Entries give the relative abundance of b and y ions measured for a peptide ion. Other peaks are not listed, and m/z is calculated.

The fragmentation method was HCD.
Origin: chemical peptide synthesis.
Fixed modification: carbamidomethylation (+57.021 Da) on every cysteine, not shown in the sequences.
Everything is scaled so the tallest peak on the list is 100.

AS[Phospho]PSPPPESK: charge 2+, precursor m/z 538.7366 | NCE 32
(147.113 : 4) [y1] (234.145 : 25) [y2] (239.043 : 6) [b2] (327.676 : 34) [y6²⁺] (363.187 : 1) [y3]
(419.719 : 17) [y8²⁺] (460.240 : 9) [y4] (557.293 : 26) [y5] (654.346 : 100) [y6] (741.378 : 45) [y7]
(838.430 : 8) [y8]

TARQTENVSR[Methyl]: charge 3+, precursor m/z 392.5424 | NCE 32
(173.092 : 17) [b2] (189.135 : 42) [y1] (276.167 : 97) [y2] (329.193 : 24) [b3] (375.235 : 50) [y3]
(457.252 : 21) [b4] (489.278 : 100) [y4] (502.268 : 10) [y8²⁺] (537.786 : 19) [y9²⁺] (558.299 : 34) [b5]
(618.321 : 12) [y5] (687.342 : 24) [b6] (801.385 : 15) [b7]

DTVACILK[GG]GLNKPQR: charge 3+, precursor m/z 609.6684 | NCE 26
(175.119 : 3) [y1] (217.082 : 15) [b2] (316.150 : 10) [b3] (387.187 : 6) [b4] (400.230 : 5) [y3]
(406.741 : 5) [y7²⁺] (527.809 : 5) [y8²⁺] (528.325 : 6) [y4] (547.218 : 1) [b5] (584.352 : 15) [y9²⁺]
(640.893 : 15) [y10²⁺] (642.368 : 2) [y5] (720.909 : 41) [y11²⁺] (756.427 : 100) [y12²⁺] (805.962 : 38) [y13²⁺]
(812.474 : 4) [y7]

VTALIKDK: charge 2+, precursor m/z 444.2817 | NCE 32
(147.113 : 2) [y1] (201.123 : 44) [b2] (252.163 : 1) [y4²⁺] (262.140 : 2) [y2] (272.160 : 6) [b3]
(308.705 : 8) [y5²⁺] (344.224 : 23) [y6²⁺] (385.245 : 2) [b4] (390.235 : 5) [y3] (394.747 : 54) [y7²⁺]
(503.319 : 57) [y4] (616.403 : 50) [y5] (687.440 : 100) [y6] (788.488 : 83) [y7]

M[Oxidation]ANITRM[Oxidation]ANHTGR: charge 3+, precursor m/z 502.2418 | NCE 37
(175.119 : 30) [y1] (219.080 : 49) [b2] (232.140 : 21) [y2] (235.627 : 17) [y4²⁺] (333.123 : 17) [b3]
(333.188 : 60) [y3] (470.247 : 45) [y4] (479.735 : 11) [y8²⁺] (518.239 : 4) [b9²⁺] (530.259 : 43) [y9²⁺]
(584.290 : 28) [y5] (586.801 : 45) [y10²⁺] (643.823 : 100) [y11²⁺] (655.327 : 17) [y6] (679.341 : 36) [y12²⁺]
(802.362 : 6) [y7]

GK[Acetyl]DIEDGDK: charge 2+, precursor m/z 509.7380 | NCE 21
(147.113 : 6) [y1] (228.134 : 49) [b2] (319.161 : 5) [y3] (343.161 : 20) [b3] (434.188 : 7) [y4]
(456.245 : 5) [b4] (481.227 : 10) [y8²⁺] (563.231 : 18) [y5] (585.288 : 3) [b5] (676.315 : 18) [y6]
(700.315 : 1) [b6] (757.336 : 1) [b7] (791.342 : 100) [y7] (872.363 : 1) [b8]

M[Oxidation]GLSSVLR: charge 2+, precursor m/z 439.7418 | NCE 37
(175.119 : 40) [y1] (205.064 : 26) [b2] (288.203 : 12) [y2] (318.148 : 12) [b3] (387.271 : 10) [y3]
(474.303 : 25) [y4] (561.336 : 100) [y5] (674.420 : 15) [y6] (731.441 : 25) [y7]

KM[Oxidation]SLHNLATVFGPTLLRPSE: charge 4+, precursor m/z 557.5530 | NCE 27
(148.060 : 22) [y1] (235.092 : 3) [y2] (301.169 : 2) [y5²⁺] (307.160 : 6) [b5²⁺] (332.145 : 18) [y3]
(357.711 : 6) [y6²⁺] (364.181 : 18) [b6²⁺] (420.225 : 2) [b11³⁺] (420.723 : 22) [b7²⁺] (439.232 : 4) [b12³⁺]
(456.242 : 19) [b8²⁺] (456.761 : 63) [y8²⁺] (485.272 : 12) [y9²⁺] (488.246 : 34) [y4] (505.266 : 12) [b14³⁺]
(506.766 : 48) [b9²⁺] (556.300 : 63) [b10²⁺] (601.330 : 100) [y5] (613.313 : 5) [b5] (629.834 : 33) [b11²⁺]
(632.689 : 4) [b17³⁺] (658.345 : 88) [b12²⁺] (706.871 : 2) [b13²⁺] (714.414 : 49) [y6] (727.356 : 4) [b6]
(757.395 : 19) [b14²⁺] (813.937 : 3) [b15²⁺] (815.462 : 36) [y7] (911.477 : 2) [b8] (912.515 : 14) [y8]
(969.536 : 9) [y9] (1012.524 : 3) [b9] (1111.593 : 4) [b10]